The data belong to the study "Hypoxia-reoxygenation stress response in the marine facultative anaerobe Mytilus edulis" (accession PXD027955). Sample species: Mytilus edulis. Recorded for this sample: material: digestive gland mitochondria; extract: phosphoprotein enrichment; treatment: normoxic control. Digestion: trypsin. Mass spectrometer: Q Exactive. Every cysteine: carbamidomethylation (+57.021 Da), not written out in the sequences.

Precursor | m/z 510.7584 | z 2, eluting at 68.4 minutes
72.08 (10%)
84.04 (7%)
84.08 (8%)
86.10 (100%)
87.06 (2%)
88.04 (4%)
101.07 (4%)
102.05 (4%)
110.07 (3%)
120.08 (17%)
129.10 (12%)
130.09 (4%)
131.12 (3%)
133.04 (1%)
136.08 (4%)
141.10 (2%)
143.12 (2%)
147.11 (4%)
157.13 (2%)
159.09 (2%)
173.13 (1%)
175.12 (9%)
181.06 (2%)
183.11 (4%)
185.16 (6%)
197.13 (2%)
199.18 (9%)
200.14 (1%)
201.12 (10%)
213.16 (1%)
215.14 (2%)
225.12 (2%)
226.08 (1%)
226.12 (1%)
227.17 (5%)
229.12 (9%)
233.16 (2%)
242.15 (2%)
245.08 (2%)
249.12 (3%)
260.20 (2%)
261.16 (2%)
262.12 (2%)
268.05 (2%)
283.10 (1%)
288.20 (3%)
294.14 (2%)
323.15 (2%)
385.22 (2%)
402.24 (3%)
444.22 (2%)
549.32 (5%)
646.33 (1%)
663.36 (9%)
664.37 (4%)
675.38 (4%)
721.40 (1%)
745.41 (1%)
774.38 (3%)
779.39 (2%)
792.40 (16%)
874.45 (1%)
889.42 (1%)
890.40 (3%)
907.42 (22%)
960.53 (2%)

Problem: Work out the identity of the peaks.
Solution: y1 +R (175.12); y2 +L (288.20); y4 +FN (549.32); y5 +N (663.36); y6 +E (792.40); y7 +D (907.42); b2 +ID (229.12); y3-NH3 (385.22); y5-NH3 (646.33); y6-H2O (774.38); y7-H2O (889.42); y7-NH3 (890.40); a2 (201.12); internal DE (245.08); internal NF (262.12); imm. E-H2O (84.04); imm. L/I (86.10); imm. N (87.06); imm. D (88.04); imm. E (102.05); imm. F (120.08)

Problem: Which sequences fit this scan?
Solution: IDENFNLR, probability 99%

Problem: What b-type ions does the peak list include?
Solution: b2.

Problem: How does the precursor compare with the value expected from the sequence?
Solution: Since the calculated m/z is 510.7591, the error works out to -1.3 ppm.